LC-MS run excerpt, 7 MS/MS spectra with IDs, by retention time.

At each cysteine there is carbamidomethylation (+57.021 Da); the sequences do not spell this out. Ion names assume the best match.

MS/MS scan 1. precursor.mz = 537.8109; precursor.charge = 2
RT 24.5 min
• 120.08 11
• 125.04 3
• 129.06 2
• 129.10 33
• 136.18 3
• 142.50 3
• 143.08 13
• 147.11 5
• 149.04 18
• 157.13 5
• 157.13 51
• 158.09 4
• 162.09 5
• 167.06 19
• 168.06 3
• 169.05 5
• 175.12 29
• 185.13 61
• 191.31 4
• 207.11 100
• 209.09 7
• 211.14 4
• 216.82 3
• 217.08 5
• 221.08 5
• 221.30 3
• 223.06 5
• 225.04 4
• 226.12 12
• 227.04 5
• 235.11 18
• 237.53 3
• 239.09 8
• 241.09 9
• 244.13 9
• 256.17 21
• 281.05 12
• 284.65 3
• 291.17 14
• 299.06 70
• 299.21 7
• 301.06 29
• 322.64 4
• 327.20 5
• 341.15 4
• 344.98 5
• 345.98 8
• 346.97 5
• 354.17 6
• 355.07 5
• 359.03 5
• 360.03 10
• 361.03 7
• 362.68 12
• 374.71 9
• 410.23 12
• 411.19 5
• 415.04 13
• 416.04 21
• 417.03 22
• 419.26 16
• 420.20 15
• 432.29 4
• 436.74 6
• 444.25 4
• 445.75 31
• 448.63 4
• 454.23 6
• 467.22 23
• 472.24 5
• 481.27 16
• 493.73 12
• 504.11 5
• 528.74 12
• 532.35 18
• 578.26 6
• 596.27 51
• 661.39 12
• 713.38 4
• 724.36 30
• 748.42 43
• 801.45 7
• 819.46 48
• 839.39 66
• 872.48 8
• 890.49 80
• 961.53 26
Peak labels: y1 +K 147.11 | y3 +GS 291.17 | y4 +K 419.26 | y5 +L 532.35 | y6 +E 661.39 | y7 +S 748.42 | y7++ 374.71 | y8 +A 819.46 | y8++ 410.23 | y9 +A 890.49 | y9++ 445.75 | y10 +A 961.53 | y10++ 481.27 | b2 +LA 185.13 | b3 +A 256.17 | b4 +A 327.20 | y1-H2O 129.10 | y8-H2O 801.45 | y9-H2O 872.48 | y9-H2O++ 436.74 | a2 157.13 | a4 299.21
First choice: LAAASELKGSK 0.99
Monoisotopic mass: 1073.6081 Da; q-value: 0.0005; Stretches of unproven order: G9-S10

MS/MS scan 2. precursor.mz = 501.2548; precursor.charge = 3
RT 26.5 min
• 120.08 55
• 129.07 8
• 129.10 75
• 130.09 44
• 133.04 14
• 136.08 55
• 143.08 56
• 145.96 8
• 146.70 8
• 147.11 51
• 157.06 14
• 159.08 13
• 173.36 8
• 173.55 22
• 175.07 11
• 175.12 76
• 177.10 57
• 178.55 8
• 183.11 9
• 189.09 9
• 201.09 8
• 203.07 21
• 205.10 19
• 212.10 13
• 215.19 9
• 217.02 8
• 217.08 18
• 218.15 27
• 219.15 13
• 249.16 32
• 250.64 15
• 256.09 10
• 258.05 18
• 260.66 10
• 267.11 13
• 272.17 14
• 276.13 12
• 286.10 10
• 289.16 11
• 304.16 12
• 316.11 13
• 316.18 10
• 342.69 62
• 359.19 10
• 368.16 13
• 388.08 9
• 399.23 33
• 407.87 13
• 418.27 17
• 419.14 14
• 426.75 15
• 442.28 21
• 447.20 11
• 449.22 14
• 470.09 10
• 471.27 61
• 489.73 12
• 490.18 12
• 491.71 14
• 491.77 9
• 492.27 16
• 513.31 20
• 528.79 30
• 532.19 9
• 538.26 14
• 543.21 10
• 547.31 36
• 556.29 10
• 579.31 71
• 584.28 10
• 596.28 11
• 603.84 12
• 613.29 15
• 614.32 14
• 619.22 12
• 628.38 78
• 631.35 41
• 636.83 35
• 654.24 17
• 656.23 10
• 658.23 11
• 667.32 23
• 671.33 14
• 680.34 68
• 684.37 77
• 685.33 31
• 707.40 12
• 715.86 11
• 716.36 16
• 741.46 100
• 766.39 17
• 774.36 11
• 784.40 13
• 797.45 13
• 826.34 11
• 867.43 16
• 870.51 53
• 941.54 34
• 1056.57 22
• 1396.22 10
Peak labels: y1 +R 175.12 | y2 +E 304.16 | y4++ +PV 250.64 | y5 +K 628.38 | y6 +L 741.46 | y7 +E 870.51 | y8 +A 941.54 | y8++ 471.27 | y9 +D 1056.57 | y9++ 528.79 | y10++ +T 579.31 | y11++ +D 636.83 | y12++ +S 680.34 | y13++ +A 715.86 | b2 +AA 143.08 | y7-H2O++ 426.75 | y12-H2O++ 671.33 | b3-H2O 212.10 | b6-H2O 543.21 | DAE internal 316.11 | SDTD internal 419.14 | y13++ M+1 716.36
First choice: AASDTDAELKPVER 0.99
Monoisotopic mass: 1500.7420 Da; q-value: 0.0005; Stretches of unproven order: P11-V12

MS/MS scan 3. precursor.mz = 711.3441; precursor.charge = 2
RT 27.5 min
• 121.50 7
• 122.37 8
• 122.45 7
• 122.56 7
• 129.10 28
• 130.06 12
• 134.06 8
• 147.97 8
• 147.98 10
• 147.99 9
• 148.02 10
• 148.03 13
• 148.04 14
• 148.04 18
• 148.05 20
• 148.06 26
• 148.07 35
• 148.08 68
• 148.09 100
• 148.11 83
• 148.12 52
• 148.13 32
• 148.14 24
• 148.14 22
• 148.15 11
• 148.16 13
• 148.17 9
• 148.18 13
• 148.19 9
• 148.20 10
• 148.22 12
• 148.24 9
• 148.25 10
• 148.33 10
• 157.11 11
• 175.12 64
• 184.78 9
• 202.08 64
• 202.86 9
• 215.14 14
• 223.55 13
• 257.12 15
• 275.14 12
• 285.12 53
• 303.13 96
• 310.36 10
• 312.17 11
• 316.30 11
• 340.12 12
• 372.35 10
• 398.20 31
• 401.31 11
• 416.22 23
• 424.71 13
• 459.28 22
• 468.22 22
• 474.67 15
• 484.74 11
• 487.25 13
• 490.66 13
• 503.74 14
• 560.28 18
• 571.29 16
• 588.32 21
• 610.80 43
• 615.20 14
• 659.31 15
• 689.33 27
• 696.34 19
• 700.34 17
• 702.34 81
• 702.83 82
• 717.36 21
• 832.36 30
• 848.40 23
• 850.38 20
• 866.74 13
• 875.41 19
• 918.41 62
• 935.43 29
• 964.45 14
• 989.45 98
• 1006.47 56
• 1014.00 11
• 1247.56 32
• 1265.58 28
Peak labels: y1 +R 175.12 | y4 +AGR 459.28 | y5 +E 588.32 | y6 +E 717.36 | y7 +M 848.40 | y7++ 424.71 | y8 +S 935.43 | y8++ 468.22 | y9 +A 1006.47 | y9++ 503.74 | y10++ +I 560.28 | y11++ +T 610.80 | b2 +SN 202.08 | b3 +T 303.13 | b4 +I 416.22 | b5 +A 487.25 | b12 1247.56 | y1-H2O 157.11 | y5-NH3 571.29 | y6-NH3 700.34 | y8-NH3 918.41 | y9-NH3 989.45 | y12-NH3++ 659.31 | b3-H2O 285.12 | b4-H2O 398.20 | a3 275.14 | prec-H2O++ 702.34 | prec-NH3++ 702.83 | TI internal 215.14
First choice: SNTIASMEEAGRR 0.99
Monoisotopic mass: 1420.6729 Da; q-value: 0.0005; Stretches of unproven order: S1-N2, A10-R12

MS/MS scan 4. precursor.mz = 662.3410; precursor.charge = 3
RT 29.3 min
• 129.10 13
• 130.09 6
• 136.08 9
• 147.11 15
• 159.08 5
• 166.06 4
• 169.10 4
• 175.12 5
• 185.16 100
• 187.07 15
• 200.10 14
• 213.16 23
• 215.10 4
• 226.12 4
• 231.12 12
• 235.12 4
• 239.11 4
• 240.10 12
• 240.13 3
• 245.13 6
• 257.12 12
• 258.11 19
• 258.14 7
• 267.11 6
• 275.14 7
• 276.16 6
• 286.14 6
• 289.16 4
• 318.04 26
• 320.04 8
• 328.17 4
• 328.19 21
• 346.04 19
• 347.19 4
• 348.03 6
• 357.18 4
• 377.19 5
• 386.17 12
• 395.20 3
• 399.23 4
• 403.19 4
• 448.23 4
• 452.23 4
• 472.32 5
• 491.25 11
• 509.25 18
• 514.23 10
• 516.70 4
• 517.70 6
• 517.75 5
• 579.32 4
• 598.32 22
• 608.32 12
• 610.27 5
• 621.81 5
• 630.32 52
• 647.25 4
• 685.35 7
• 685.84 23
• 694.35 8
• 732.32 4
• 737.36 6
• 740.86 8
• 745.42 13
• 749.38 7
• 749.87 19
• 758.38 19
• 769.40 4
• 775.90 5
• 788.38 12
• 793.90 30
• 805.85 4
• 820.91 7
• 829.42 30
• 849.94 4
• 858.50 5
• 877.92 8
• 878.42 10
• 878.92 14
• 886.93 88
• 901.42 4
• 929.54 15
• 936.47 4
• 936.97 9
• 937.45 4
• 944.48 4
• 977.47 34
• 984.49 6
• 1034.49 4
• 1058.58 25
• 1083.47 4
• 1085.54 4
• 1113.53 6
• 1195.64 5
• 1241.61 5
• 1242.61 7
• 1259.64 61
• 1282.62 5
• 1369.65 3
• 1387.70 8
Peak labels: y1 +K 147.11 | y2 +E 276.16 | y3 +A 347.19 | y5 +SG 491.25 | y8 +PAE 788.38 | y9 +R 944.48 | y12 +PAF 1259.64 | y12++ 630.32 | y13 +Q 1387.70 | y13++ 694.35 | y14++ +Q 758.38 | y15++ +A 793.90 | y16++ +A 829.42 | y17++ +D 886.93 | y18++ +V 936.47 | b2 +LV 213.16 | b3 +D 328.19 | b4 +A 399.23 | b6 +AQ 598.32 | y1-H2O 129.10 | y1-NH3 130.09 | y2-H2O 258.14 | y12-NH3 1242.61 | y12-NH3++ 621.81 | y13-H2O++ 685.35 | y13-NH3++ 685.84 | y14-H2O++ 749.38 | y14-NH3++ 749.87 | y16-NH3++ 820.91 | y17-H2O++ 877.92 | y17-NH3++ 878.42 | a2 185.16 | DA-CO internal 159.08 | PA internal 169.10 | DA internal 187.07 | AQ internal 200.10 | VD internal 215.10 | QP internal 226.12 | QQ internal 257.12 | DAA internal 258.11 | VDA internal 286.14 | VDAA internal 357.18 | DAAQ internal 386.17 | y17-NH3++ M+1 878.92 | y18++ M+1 936.97
First choice: LVDAAQQPAFRPAESGAEK 0.99
Monoisotopic mass: 1984.0014 Da; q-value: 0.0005; Stretches of unproven order: P8-F10, P12-E14, S15-G16
Another precursor seems to contribute: SSLPHHM[Oxidation]GGYYEVGYGGR [z=3] - y1 175.12 | y3 289.16 | y4 452.23 | y5 509.25 | y6 608.32 | y7 737.36 | b10 1083.47

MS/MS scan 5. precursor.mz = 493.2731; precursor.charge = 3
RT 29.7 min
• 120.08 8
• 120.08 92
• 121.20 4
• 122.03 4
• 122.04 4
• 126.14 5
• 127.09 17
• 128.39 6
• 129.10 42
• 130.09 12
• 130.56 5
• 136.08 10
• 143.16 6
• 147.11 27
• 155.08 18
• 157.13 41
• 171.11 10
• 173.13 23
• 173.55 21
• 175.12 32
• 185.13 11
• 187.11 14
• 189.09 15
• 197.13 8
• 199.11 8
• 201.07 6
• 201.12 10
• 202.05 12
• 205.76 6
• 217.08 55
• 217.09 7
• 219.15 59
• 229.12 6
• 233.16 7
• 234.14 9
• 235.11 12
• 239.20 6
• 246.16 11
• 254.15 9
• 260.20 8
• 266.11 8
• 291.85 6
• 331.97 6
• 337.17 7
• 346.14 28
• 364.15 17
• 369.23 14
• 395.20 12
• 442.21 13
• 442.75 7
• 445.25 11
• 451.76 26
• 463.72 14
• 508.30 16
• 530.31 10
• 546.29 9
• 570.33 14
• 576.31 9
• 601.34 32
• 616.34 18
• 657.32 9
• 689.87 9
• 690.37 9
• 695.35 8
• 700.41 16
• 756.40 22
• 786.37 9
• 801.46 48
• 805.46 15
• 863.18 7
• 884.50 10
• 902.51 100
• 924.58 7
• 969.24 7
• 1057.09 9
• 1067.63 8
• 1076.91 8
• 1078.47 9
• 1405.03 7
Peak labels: y1 +K 147.11 | y4 +DKW 576.31 | y6 +TK 805.46 | y8++ +IP 508.30 | y10++ +SE 616.34 | y11++ +F 689.87 | b8 902.51 | b8++ 451.76 | y1-H2O 129.10 | y1-NH3 130.09 | b8-H2O 884.50 | b8-H2O++ 442.75 | a2 219.15 | FSE-H2O internal 346.14 | FSE internal 364.15 | PTKDKW internal 756.40 | F immonium 120.08 | y11++ M+1 690.37
First choice: VFSEIPTKDKWK 0.99
Monoisotopic mass: 1476.7977 Da; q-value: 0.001; Stretches of unproven order: S3-E4, I5-P6, T7-K8, D9-W11
Another precursor seems to contribute: AITVANQIR [z=2] - y1 175.12 | b2 185.13 | y4 530.31 | b6 570.33 | y5 601.34 | y6 700.41 | y7 801.46

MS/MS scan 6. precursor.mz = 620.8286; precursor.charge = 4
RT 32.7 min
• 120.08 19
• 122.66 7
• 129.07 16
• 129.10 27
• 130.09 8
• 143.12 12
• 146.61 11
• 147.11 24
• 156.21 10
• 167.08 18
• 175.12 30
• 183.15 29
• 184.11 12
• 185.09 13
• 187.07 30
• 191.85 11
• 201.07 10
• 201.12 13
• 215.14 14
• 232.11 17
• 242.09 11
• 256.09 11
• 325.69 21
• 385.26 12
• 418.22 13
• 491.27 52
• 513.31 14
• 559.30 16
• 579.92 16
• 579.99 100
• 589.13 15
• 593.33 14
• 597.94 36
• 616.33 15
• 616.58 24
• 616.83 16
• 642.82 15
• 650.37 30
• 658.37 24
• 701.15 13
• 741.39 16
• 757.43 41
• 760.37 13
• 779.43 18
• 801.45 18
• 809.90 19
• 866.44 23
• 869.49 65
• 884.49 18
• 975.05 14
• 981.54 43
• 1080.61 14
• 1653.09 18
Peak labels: y1 +R 175.12 | y3 +PL 385.26 | y4 +Q 513.31 | y5 +H 650.37 | y5++ 325.69 | y7 +PH 884.49 | y8 +P 981.54 | y8++ 491.27 | y9 +V 1080.61 | y16++ 869.49 | y16+++ 579.99 | b2-H2O 242.09 | b15-H2O++ 741.39 | a2 232.11 | prec-H2O++++ 616.33 | prec-NH3++++ 616.58 | SP-H2O internal 167.08 | SP internal 185.09 | GE internal 187.07 | PGGPHL internal 559.30 | prec-NH3++++ M+1 616.83
First choice: QMGESPLPGGPHLVVPPHHQPLR 0.90
Monoisotopic mass: 2479.2907 Da; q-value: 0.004; Stretches of unproven order: Q1-L7, P8-V14, P17-H18, P21-L22

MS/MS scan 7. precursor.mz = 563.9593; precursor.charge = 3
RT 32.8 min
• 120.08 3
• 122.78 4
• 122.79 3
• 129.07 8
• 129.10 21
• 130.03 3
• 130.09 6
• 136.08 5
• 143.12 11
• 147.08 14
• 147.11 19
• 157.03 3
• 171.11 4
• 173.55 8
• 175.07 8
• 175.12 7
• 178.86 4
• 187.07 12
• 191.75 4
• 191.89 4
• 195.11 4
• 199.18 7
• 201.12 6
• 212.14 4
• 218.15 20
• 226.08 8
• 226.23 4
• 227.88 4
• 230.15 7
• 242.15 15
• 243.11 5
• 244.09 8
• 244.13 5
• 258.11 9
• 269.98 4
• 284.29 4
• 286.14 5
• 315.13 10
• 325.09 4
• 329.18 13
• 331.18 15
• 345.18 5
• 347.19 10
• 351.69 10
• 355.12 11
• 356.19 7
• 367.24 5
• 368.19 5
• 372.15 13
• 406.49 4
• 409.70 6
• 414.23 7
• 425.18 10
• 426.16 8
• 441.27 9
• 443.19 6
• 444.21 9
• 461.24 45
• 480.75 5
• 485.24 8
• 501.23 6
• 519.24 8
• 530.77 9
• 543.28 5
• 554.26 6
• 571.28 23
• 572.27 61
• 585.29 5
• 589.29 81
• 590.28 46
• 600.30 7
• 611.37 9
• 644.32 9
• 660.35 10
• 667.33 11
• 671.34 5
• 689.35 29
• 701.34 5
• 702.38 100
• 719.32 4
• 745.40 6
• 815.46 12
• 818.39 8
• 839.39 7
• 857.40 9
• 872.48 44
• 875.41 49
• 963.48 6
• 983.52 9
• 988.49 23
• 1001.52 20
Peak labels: y1 +K 147.11 | y2 +A 218.15 | y3 +E 347.19 | y4 +N 461.24 | y5 +Q 589.29 | y6 +I 702.38 | y6++ 351.69 | y7 +L 815.46 | y8 +G 872.48 | y9 +E 1001.52 | b2 +SS 175.07 | b5 +TKD 519.24 | b6 +A 590.28 | b7 +V 689.35 | b7++ 345.18 | b8 +E 818.39 | b8++ 409.70 | b9 +G 875.41 | b10 +L 988.49 | y1-H2O 129.10 | y1-NH3 130.09 | y2-NH3 201.12 | y3-H2O 329.18 | y4-NH3 444.21 | y5-H2O 571.28 | y9-H2O 983.52 | b3-H2O 258.11 | b5-H2O 501.23 | b6-H2O 572.27 | b7-H2O 671.34 | b9-H2O 857.40 | a2 147.08 | AV-CO internal 143.12 | AV internal 171.11 | DA internal 187.07 | TK-H2O internal 212.14 | NE-H2O internal 226.08 | TK internal 230.15 | IQ internal 242.15 | QN internal 243.11 | NE internal 244.09 | KD internal 244.13 | DAV internal 286.14 | NEA internal 315.13 | IQN internal 356.19 | QNE internal 372.15 | KDAV internal 414.23 | QNEA internal 443.19 | IQNE internal 485.24
First choice: SSTKDAVEGLIQNEAK 0.99
Monoisotopic mass: 1688.8581 Da; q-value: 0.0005; Stretches of unproven order: T3-D5

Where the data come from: Protease used: trypsin. The instrument used was Orbitrap Fusion.